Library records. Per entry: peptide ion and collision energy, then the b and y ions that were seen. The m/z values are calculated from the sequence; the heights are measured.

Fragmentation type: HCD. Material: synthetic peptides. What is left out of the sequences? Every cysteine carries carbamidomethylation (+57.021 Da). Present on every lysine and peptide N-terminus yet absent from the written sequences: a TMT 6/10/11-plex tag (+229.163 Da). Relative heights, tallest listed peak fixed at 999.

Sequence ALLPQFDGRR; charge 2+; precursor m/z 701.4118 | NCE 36
175.119=999 = y1
301.207=420 = b1
331.220=30 = y2
388.242=230 = y3
414.291=769 = b2
438.228=30 = y7++
527.375=769 = b3
551.312=10 = y9++
614.356=400 = b9++
624.428=10 = b4
752.487=90 = b5
875.448=30 = y7
899.555=40 = b6
988.532=10 = y8
1014.582=240 = b7
1071.604=90 = b8
1227.705=290 = b9

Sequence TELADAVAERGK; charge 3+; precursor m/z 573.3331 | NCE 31
295.203=7 = y3++
331.218=1 = b1
376.276=2 = y1
395.243=1 = y5++
433.297=5 = y2
460.260=2 = b2
480.295=48 = y7++
537.809=2 = y8++
573.327=999 = y9++
629.869=4 = y10++
643.351=2 = b10++
644.382=2 = b4
671.862=1 = b11++
694.391=2 = y11++
759.409=15 = b5
830.446=4 = b6
929.514=1 = b7
1000.551=1 = b8
1129.594=1 = b9

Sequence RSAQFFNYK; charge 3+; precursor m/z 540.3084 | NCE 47
193.639=110 = b1++
237.155=110 = b2++
272.674=130 = b3++
336.703=490 = b4++
376.276=999 = y1
386.271=170 = b1
410.237=200 = b5++
483.772=100 = b6++
539.339=450 = y2
540.793=150 = b7++
544.340=440 = b3
653.382=340 = y3
672.399=350 = b4
800.450=100 = y4
819.467=110 = b5
966.536=70 = b6
1080.579=40 = b7

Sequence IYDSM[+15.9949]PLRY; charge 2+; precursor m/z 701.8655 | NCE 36
182.081=30 = y1
338.182=40 = y2
343.254=360 = b1
451.266=10 = y3
506.318=130 = b2
548.319=160 = y4
611.329=40 = b8++
621.345=999 = b3
695.354=10 = y5
708.377=410 = b4
782.387=120 = y6
855.412=180 = b5
897.413=20 = y7
1060.477=40 = y8
1065.549=10 = b7

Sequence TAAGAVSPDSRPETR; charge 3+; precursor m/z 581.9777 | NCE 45
175.119=470 = y1
251.635=120 = y4++
276.167=859 = y2
329.685=40 = y5++
331.218=270 = b1
373.201=859 = y6++
402.255=310 = b2
405.209=50 = y3
473.292=280 = b3
479.241=30 = y8++
502.262=669 = y4
522.757=20 = y9++
530.314=949 = b4
601.351=999 = b5
607.810=10 = y11++
621.836=10 = b11++
636.321=20 = y12++
671.839=20 = y13++
700.419=220 = b6
707.358=30 = y14++
734.883=10 = b13++
745.395=80 = y6
787.451=100 = b7
957.475=30 = y8
999.531=60 = b9
1044.507=20 = y9

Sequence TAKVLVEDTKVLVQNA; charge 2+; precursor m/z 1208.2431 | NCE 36
331.218=100 = b1
402.255=60 = b2
657.905=50 = b8++
759.513=300 = b3
858.581=230 = b4
887.058=759 = b10++
936.592=849 = b11++
971.665=270 = b5
993.134=999 = b12++
1000.635=40 = y7
1042.669=559 = b13++
1070.734=170 = b6
1101.683=170 = y8
1106.698=230 = b14++
1163.719=170 = b15++
1216.710=30 = y9
1314.803=330 = b8
1345.752=50 = y10
1415.851=30 = b9
1444.821=30 = y11

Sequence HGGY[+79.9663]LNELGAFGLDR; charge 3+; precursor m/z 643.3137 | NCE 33
175.119=120 = y1
241.140=10 = b3++
290.146=20 = y2
304.164=20 = y5++
362.654=480 = b4++
367.229=60 = b1
403.230=20 = y3
419.197=170 = b5++
424.251=20 = b2
424.735=10 = y8++
460.251=220 = y4
476.218=729 = b6++
481.272=60 = b3
540.739=889 = b7++
597.281=50 = b8++
607.320=270 = y5
625.792=80 = b9++
678.357=170 = y6
724.302=200 = b4
735.378=999 = y7
837.386=140 = b5
848.462=230 = y8
951.429=90 = b6
977.505=60 = y9
1080.471=110 = b7
1091.548=30 = y10

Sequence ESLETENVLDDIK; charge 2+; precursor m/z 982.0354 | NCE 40
359.213=629 = b1
376.276=979 = y1
446.245=749 = b2
489.360=999 = y2
559.329=430 = b3
604.387=420 = y3
688.371=709 = b4
719.414=160 = y4
789.419=270 = b5
832.498=170 = y5
918.462=340 = b6
931.566=50 = y6
1032.505=460 = b7
1045.609=50 = y7
1131.573=120 = b8
1174.652=30 = y8
1244.657=30 = b9
1275.699=30 = y9
1359.684=50 = b10
1404.742=20 = y10
1474.711=80 = b11
1587.795=10 = b12
1604.858=10 = y12

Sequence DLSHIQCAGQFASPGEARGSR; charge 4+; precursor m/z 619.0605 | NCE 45
175.119=180 = y1
262.151=20 = y2
273.659=90 = y5++
319.172=80 = y3
338.180=10 = y6++
341.690=310 = b4++
345.197=320 = b1
398.232=110 = b5++
415.217=110 = y8++
458.281=330 = b2
458.733=70 = y9++
462.261=90 = b6++
494.252=100 = y10++
542.276=20 = b7++
545.313=999 = b3
546.311=300 = y5
567.786=70 = y11++
577.795=20 = b8++
660.326=70 = y13++
682.372=430 = b4
695.845=50 = y14++
732.375=20 = y7
775.860=50 = y15++
795.456=50 = b5
829.427=70 = y8
896.431=20 = y17++
916.460=40 = y9
987.497=40 = y10

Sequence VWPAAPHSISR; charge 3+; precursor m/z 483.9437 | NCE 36
175.119=120 = y1
262.151=40 = y2
300.167=290 = y5++
329.239=370 = b1
348.693=140 = y6++
375.235=80 = y3
384.212=10 = y7++
462.267=639 = y4
468.257=20 = y9++
515.318=999 = b2
599.326=410 = y5
612.371=80 = b3
683.408=609 = b4
696.379=579 = y6
754.445=330 = b5
767.416=140 = y7
838.453=80 = y8
935.506=90 = y9

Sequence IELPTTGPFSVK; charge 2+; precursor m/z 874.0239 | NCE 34
343.254=350 = b1
376.276=480 = y1
472.297=999 = b2
475.344=120 = y2
562.376=150 = y3
581.837=70 = y9++
585.381=809 = b3
638.379=20 = y10++
682.434=30 = b4
709.445=10 = y4
783.481=60 = b5
806.497=120 = y5
863.519=180 = y6
884.529=70 = b6
941.551=60 = b7
964.567=70 = y7
1065.614=30 = y8
1162.667=410 = y9
1185.672=20 = b9
1272.704=20 = b10
1275.751=60 = y10
1371.772=20 = b11
1404.794=40 = y11

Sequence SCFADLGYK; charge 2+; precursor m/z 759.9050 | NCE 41
317.202=220 = b1
376.276=500 = y1
477.233=300 = b2
539.339=140 = y2
596.361=260 = y3
624.301=210 = b3
695.338=160 = b4
709.445=410 = y4
810.365=999 = b5
824.472=120 = y5
895.509=140 = y6
923.449=160 = b6
980.471=190 = b7
1042.577=90 = y7
1143.534=80 = b8
1202.608=50 = y8